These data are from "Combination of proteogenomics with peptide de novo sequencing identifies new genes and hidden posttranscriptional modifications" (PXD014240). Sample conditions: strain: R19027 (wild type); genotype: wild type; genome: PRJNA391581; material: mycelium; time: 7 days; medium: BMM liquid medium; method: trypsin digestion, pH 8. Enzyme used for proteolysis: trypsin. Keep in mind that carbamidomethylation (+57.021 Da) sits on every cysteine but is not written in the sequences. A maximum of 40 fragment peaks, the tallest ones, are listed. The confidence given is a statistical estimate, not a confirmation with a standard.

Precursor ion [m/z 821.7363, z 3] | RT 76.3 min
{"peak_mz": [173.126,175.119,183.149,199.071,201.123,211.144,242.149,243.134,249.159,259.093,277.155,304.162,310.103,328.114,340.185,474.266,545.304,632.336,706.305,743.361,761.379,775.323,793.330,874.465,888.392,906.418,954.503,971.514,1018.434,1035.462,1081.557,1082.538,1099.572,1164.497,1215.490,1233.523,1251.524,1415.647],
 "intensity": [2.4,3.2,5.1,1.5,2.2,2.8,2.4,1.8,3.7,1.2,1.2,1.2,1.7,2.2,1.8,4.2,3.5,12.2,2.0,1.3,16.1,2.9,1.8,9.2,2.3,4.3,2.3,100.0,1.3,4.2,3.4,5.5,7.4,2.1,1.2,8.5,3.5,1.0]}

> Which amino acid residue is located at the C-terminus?
R, that is, arginine.

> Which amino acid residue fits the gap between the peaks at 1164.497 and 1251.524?
Delta = 87.027; match: serine (S) (residue mass 87.032).

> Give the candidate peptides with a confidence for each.
LYGEDQSLEESLQPLESAGIER
Confidence in the match: secure

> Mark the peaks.
175.12 → y1
183.15 → internal PL-CO
201.12 → internal SL
211.14 → internal PL
242.15 → internal LQ
243.13 → internal LE
249.16 → a2
259.09 → internal EE
277.16 → b2
304.16 → y2
340.19 → internal PLE
474.27 → y4
545.30 → y5
632.34 → y6
706.31 → b6
743.36 → y7-H2O
761.38 → y7
775.32 → b7-H2O
793.33 → b7
874.47 → y8
906.42 → b8
971.51 → y9
1018.43 → b9-NH3
1035.46 → b9
1081.56 → y10-H2O
1082.54 → y10-NH3
1099.57 → y10
1164.50 → b10
1233.52 → b11-H2O
1251.52 → b11

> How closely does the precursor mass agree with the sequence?
That is an error of +2.3 ppm, since the calculated m/z is 821.7344.

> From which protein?
Mediator of RNA polymerase II transcription subunit 7 (SMACR_06969, A0A8S8ZFD8), residues 79 to 100.

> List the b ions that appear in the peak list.
b2, b6, b7, b8, b9, b10 and b11.